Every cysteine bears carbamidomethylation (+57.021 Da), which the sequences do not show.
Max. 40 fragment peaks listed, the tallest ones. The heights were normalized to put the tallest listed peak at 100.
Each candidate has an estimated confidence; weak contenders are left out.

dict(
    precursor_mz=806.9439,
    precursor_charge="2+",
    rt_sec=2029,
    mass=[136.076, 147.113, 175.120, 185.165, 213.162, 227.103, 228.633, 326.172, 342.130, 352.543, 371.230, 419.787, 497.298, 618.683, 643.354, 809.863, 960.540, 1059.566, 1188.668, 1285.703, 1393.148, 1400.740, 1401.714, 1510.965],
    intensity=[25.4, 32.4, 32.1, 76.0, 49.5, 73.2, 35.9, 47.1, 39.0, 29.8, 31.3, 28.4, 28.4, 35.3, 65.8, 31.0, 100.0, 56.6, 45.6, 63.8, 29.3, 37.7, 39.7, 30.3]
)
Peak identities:
- y1, 147.113
- a2, 185.165
- b2, 213.162
- int PE, 227.103
- int LDP, 326.172
- int DPE, 342.130
- y3-18, 371.230
- y11(2+), 643.354
- y8, 960.540
- y10, 1188.668
- y11, 1285.703
- y12, 1400.740
ID: VLDPEVTQQTIELK
Match probability: 90%
Mods: none; Formula: C71H121N17O25; Theoretical neutral mass: 1611.8720 Da; Error: +0.8 ppm; Matched intensity: 62%; Backbone bonds with an ion: 5 of 13; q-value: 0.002; From protein: Intraflagellar transport protein 20 homolog (IFT20, Q8IY31); Organism: Homo sapiens

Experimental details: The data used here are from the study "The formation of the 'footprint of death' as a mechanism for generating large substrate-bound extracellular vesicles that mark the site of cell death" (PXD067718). Species sampled: Homo sapiens. Recorded for this sample: strain: A431; treatment: BH3-mimetic cocktail (ABT-737 plus S63845); dose: 2.5 µM ABT-737, 0.5 µM S63845. The protease here was trypsin. Instrument: Orbitrap Eclipse (fragmentation by HCD).